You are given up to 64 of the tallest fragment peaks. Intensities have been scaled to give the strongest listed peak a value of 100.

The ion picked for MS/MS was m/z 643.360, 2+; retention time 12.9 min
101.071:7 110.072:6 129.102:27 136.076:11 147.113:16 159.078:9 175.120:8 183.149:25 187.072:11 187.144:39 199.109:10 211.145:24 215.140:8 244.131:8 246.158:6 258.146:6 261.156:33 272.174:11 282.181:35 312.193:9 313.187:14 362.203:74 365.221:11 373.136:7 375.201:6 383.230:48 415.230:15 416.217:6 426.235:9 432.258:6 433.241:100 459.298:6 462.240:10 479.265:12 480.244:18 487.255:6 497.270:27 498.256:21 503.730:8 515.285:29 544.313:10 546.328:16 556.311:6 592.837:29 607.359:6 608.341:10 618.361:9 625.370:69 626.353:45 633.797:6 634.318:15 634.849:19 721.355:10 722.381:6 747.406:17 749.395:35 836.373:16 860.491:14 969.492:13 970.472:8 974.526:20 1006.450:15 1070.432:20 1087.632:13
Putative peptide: TPLNIETNKQK
Conf.: very high, 99%
PTMs: none
Elemental formula: C55H96N16O19
Intensity explained: 21%
Backbone bonds with an ion: 7 of 10
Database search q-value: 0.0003
Stretches of unproven order: T7-Q10
Fragment annotation:
147.11 y1 +K
618.36 y5
747.41 y6 +E
860.49 y7 +I
974.53 y8 +N
1087.63 y9 +L
544.31 y9++
592.84 y10++ +P
199.11 b2 +TP
312.19 b3 +L
426.24 b4 +N
129.10 y1-H2O
258.15 y2-NH3
497.27 b9-H2O++
634.85 prec-NH3++
101.07 Imm-Q

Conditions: Organisms in this study: Cellulophaga lytica and Pseudosulfitobacter pseudonitzschiae. Recorded for this sample: material: cells from agar colonies; medium: RMAR agar (1.2% agar). The peptides come from proteins digested with trypsin. The instrument in this experiment was Orbitrap Exploris 480; ions were fragmented by HCD.